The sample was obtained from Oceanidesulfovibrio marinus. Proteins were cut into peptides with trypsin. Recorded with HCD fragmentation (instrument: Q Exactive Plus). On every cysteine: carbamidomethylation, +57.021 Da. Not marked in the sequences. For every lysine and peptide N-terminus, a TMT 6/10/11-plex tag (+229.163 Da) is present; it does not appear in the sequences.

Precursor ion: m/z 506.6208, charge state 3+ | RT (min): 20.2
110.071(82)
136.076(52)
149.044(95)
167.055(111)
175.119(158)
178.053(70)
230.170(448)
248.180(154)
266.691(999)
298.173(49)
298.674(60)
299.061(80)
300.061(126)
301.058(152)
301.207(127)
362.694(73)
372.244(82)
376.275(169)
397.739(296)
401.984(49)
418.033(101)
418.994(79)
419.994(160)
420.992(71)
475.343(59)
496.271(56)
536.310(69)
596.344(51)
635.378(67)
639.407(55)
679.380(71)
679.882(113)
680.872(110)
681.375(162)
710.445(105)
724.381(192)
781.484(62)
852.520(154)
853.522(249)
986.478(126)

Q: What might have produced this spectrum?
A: EHLDFDKR [0.95]

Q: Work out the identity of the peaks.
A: y2++ at 266.691, cleaved tag at 230.170, y4++ at 397.739, b4 at 724.381, y1 at 175.119, b6 at 986.478, immonium H at 110.071, b4++ at 362.694, b2 at 496.271

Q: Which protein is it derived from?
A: Biotin--[acetyl-CoA-carboxylase] ligase (E8L03_04530, A0ABX6NCA9), residues 288 to 295; number of other genes with the same peptide: 1.

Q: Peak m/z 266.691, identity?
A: At m/z 266.691: y2++, corresponding to the last 2 residues (KR), charge 2+.

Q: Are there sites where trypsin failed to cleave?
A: Count: 1. Location: after K7.

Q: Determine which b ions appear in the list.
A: b2, b4 and b6.